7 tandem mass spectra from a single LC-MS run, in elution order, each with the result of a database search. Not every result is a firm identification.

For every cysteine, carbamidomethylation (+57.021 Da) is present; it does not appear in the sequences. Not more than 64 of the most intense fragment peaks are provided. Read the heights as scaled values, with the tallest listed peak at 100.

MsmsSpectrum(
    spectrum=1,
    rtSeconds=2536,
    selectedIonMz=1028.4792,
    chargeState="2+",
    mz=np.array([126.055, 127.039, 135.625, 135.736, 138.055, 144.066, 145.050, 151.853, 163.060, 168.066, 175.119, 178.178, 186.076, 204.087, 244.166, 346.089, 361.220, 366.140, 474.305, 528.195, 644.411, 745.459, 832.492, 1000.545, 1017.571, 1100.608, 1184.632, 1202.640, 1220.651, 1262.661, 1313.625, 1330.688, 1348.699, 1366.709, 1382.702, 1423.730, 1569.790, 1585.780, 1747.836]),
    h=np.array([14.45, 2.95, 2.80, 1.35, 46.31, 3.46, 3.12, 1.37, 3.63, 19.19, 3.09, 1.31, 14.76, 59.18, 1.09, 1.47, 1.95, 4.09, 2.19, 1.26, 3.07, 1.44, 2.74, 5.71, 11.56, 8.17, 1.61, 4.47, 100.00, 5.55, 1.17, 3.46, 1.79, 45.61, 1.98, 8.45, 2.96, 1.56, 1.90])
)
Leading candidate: AN(HexNAc2Hex3Fuc1)STGILSVR
P(correct): 90%
Fragment matches: 175.12 [y1], 361.22 [y3], 474.31 [y4], 644.41 [y6], 745.46 [y7], 832.49 [y8], 138.06 [oxonium HexNAc fragment], 144.07 [oxonium HexNAc fragment], 168.07 [oxonium HexNAc-2H2O], 186.08 [oxonium HexNAc-H2O], 204.09 [oxonium HexNAc], 366.14 [oxonium HexHexNAc], 528.20 [oxonium Hex2HexNAc], 1017.57 [Y0], 1220.65 [Y1], 1366.71 [Y1+Fuc], 1423.73 [Y2], 1569.79 [Y2+Fuc], 1585.78 [Y3], 1747.84 [Y4]

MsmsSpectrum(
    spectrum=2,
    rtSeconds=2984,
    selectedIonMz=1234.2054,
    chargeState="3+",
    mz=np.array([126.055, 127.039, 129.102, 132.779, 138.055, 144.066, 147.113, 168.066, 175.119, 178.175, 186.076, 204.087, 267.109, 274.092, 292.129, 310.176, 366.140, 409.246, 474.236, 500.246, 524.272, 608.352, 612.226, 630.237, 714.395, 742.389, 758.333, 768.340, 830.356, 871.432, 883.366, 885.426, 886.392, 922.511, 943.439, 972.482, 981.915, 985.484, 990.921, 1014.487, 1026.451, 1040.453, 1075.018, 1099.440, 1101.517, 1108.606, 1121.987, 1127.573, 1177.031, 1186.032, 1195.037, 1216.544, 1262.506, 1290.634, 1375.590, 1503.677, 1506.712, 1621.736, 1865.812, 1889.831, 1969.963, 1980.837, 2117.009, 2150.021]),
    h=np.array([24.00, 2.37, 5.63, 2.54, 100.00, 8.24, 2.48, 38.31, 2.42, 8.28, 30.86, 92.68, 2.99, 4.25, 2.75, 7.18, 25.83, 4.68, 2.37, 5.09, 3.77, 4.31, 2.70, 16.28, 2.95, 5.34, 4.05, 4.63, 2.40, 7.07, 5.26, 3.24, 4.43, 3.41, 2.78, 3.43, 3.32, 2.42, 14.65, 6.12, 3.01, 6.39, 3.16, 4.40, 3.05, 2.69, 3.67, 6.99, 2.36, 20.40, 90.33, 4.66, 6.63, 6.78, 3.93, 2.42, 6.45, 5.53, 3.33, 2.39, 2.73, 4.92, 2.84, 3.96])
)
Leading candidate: unknown

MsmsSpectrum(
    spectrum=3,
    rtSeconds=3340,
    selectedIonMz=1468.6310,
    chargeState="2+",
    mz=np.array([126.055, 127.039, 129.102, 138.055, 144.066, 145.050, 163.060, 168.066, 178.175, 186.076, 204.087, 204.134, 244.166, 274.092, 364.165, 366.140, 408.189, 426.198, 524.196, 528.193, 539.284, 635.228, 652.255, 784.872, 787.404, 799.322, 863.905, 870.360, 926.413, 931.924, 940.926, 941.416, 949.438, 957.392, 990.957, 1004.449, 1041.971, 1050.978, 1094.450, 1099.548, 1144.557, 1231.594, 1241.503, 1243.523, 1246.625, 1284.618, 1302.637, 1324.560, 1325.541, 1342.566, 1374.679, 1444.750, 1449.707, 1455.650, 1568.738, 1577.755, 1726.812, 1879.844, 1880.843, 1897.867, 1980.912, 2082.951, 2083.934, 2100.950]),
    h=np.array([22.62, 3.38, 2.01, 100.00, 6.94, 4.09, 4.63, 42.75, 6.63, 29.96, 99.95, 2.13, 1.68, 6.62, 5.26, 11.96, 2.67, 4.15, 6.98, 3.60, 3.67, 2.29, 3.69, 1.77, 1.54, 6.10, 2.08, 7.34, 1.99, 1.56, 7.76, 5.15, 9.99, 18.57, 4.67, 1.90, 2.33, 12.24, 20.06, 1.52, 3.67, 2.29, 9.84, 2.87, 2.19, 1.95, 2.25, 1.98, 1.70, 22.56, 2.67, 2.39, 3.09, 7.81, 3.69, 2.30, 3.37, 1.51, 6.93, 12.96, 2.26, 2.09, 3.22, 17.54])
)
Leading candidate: GNGTLITFHSAFQCCGK, glycosylated (about 1038 Da of glycan, composition uncertain)
P(correct): 90%
Fragment matches: 204.13 [y2], 364.17 [y3], 524.20 [y4], 652.26 [y5], 799.32 [y6], 870.36 [y7], 957.39 [y8], 1094.45 [y9], 1342.57 [y11], 1455.65 [y12], 1568.74 [y13], 784.87 [y13^2], 1726.81 [y15], 863.91 [y15^2], 1099.55 [b11], 1246.63 [b12], 1374.68 [b13], 129.10 [y1-H2O], 635.23 [y5-NH3], 1324.56 [y11-H2O], 1325.54 [y11-NH3], 426.20 [b5-NH3], 539.28 [b6-NH3], 787.40 [b8-NH3], 138.06 [oxonium HexNAc fragment], 144.07 [oxonium HexNAc fragment], 168.07 [oxonium HexNAc-2H2O], 186.08 [oxonium HexNAc-H2O], 204.09 [oxonium HexNAc], 366.14 [oxonium HexHexNAc], 528.19 [oxonium Hex2HexNAc], 949.44 [Y0^2], 1050.98 [Y1^2], 1897.87 [Y0], 2100.95 [Y1]

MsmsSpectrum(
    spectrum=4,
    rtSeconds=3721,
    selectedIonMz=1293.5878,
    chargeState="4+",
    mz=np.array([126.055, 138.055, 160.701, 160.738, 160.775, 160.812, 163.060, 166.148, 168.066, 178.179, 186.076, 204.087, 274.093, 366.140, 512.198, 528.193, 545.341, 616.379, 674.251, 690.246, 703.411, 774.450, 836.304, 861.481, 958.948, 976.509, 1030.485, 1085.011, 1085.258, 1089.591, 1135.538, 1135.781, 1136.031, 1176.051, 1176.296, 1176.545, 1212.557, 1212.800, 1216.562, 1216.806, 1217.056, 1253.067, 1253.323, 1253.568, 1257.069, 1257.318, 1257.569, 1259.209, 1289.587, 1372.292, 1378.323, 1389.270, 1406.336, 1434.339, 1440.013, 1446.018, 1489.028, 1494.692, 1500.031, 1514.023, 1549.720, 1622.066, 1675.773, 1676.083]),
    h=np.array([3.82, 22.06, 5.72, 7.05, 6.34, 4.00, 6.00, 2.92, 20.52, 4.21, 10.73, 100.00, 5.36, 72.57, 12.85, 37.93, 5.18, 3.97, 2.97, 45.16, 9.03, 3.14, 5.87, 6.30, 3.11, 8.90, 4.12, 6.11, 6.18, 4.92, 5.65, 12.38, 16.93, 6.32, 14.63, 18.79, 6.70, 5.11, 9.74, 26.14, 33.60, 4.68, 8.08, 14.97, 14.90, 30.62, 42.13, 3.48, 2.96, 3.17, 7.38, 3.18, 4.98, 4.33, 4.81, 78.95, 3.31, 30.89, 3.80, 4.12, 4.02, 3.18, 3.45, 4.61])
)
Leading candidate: FSTDKDHLVVSDVKDDDGGTYTCTANTTLDSASASAVLR plus an N-glycan near 1038 Da; its composition is open
P(correct): 90%
Fragment matches: 545.34 [y5], 616.38 [y6], 703.41 [y7], 774.45 [y8], 861.48 [y9], 976.51 [y10], 1089.59 [y11], 958.95 [b17^2], 138.06 [oxonium HexNAc fragment], 168.07 [oxonium HexNAc-2H2O], 186.08 [oxonium HexNAc-H2O], 204.09 [oxonium HexNAc], 366.14 [oxonium HexHexNAc], 512.20 [oxonium HexHexNAcFuc], 528.19 [oxonium Hex2HexNAc], 1135.54 [Y2^4], 1176.05 [Y3^4], 1216.56 [Y4^4], 1257.07 [Y5^4], 1378.32 [Y0^3], 1446.02 [Y1^3], 1494.69 [Y1+Fuc^3], 1135.78 [Y2^4+i], 1136.03 [Y2^4+2i], 1176.30 [Y3^4+i], 1176.55 [Y3^4+2i], 1216.81 [Y4^4+i], 1217.06 [Y4^4+2i], 1257.32 [Y5^4+i], 1257.57 [Y5^4+2i]

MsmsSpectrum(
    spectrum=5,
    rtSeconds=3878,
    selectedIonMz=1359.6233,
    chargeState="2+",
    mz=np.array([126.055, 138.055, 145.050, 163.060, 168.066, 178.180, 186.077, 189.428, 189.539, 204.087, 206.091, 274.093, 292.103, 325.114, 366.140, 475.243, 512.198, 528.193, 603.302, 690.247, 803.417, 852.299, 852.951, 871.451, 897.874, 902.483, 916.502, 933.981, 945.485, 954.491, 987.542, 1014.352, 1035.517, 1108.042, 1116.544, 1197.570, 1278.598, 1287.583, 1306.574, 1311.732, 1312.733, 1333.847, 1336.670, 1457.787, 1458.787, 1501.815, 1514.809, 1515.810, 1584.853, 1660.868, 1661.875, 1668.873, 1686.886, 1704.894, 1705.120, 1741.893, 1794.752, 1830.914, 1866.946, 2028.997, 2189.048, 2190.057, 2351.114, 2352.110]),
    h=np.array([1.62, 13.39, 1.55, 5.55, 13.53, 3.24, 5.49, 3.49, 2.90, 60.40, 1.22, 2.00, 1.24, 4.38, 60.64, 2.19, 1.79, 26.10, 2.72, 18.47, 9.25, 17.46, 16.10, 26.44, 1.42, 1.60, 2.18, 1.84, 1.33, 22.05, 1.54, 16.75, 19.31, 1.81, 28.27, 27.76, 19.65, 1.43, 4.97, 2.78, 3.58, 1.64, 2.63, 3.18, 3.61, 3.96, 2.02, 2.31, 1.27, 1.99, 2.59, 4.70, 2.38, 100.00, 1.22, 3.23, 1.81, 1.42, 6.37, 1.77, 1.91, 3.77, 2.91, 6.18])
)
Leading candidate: VLNSTAISLQWNR carrying about 1216 Da of N-glycan of unsettled composition
P(correct): 90%
Fragment matches: 475.24 [y3], 603.30 [y4], 803.42 [y6], 916.50 [y7], 987.54 [y8], 138.06 [oxonium HexNAc fragment], 168.07 [oxonium HexNAc-2H2O], 186.08 [oxonium HexNAc-H2O], 204.09 [oxonium HexNAc], 366.14 [oxonium HexHexNAc], 528.19 [oxonium Hex2HexNAc], 852.95 [Y1^2], 954.49 [Y2^2], 1035.52 [Y3^2], 1116.54 [Y4^2], 1197.57 [Y5^2], 1501.82 [Y0], 1704.89 [Y1]

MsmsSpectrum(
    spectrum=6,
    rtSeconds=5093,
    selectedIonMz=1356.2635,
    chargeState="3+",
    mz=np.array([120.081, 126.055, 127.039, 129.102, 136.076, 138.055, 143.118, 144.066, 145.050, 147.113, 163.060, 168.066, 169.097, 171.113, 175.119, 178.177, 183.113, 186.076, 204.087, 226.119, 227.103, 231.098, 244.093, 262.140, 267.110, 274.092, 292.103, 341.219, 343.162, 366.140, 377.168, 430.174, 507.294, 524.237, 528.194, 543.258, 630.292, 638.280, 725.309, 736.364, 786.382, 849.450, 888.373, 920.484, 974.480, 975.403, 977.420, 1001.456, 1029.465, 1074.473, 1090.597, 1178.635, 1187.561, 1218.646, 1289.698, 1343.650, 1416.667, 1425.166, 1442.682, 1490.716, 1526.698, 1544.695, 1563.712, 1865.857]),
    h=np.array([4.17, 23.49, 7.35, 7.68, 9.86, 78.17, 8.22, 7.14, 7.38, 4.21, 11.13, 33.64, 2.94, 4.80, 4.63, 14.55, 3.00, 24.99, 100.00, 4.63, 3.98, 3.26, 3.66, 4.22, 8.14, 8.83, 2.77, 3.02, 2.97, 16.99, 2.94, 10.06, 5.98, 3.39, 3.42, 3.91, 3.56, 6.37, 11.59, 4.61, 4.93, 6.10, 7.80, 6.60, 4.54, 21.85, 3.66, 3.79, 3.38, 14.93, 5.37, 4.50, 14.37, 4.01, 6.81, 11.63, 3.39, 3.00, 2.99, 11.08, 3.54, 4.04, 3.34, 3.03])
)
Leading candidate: EHYLSGVNESGSVFGVIVSYSNFDDK carrying about 1216 Da of N-glycan of unsettled composition, taking the precursor as the M+1 isotope peak
P(correct): 90%
Fragment matches: 147.11 [y1], 262.14 [y2], 377.17 [y3], 524.24 [y4], 638.28 [y5], 725.31 [y6], 888.37 [y7], 975.40 [y8], 1074.47 [y9], 1187.56 [y10], 1343.65 [y12], 1490.72 [y13], 267.11 [b2], 430.17 [b3], 543.26 [b4], 630.29 [b5], 786.38 [b7], 1029.47 [b9], 1563.71 [b15], 129.10 [y1-H2O], 138.06 [oxonium HexNAc fragment], 144.07 [oxonium HexNAc fragment], 168.07 [oxonium HexNAc-2H2O], 186.08 [oxonium HexNAc-H2O], 204.09 [oxonium HexNAc], 366.14 [oxonium HexHexNAc], 528.19 [oxonium Hex2HexNAc], 1425.17 [Y0^2], 1526.70 [Y1^2], 244.09 [internal-NE], 343.16 [internal-VNE], 120.08 [imm. F], 136.08 [imm. Y]

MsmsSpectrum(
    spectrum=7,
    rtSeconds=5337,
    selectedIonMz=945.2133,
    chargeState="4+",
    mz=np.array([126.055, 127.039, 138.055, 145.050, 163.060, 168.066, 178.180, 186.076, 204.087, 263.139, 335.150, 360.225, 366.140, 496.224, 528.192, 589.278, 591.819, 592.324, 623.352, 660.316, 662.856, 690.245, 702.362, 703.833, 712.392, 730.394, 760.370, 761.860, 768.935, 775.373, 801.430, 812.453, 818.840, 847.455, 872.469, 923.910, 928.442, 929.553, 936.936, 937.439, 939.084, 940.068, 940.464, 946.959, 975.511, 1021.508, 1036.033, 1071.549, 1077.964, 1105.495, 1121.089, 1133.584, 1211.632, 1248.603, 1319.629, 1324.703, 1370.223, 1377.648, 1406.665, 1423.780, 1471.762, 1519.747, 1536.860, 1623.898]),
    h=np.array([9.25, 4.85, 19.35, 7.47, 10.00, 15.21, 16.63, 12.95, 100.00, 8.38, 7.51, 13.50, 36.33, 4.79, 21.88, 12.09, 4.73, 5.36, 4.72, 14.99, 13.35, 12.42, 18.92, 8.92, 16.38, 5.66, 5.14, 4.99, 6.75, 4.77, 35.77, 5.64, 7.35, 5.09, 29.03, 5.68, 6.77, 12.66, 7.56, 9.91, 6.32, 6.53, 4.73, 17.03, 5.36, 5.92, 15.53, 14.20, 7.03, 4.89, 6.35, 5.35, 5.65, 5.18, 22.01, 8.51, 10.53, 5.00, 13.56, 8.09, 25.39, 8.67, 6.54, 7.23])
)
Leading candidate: AAPYWIVAPQNLVLSPGENGTLICR carrying about 1038 Da of N-glycan of unsettled composition
P(correct): 90%
Fragment matches: 335.15 [y2], 589.28 [b5], 702.36 [b6], 801.43 [b7], 872.47 [b8], 1211.63 [b11], 1324.70 [b12], 1423.78 [b13], 1536.86 [b14], 1623.90 [b15], 138.06 [oxonium HexNAc fragment], 168.07 [oxonium HexNAc-2H2O], 186.08 [oxonium HexNAc-H2O], 204.09 [oxonium HexNAc], 366.14 [oxonium HexHexNAc], 528.19 [oxonium Hex2HexNAc], 1370.22 [Y0^2], 1471.76 [Y1^2], 730.39 [internal-PYWIVA]

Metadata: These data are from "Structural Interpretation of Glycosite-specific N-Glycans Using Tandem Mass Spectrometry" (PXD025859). For digestion, trypsin was used. Data were collected with HCD fragmentation on Orbitrap Fusion Lumos.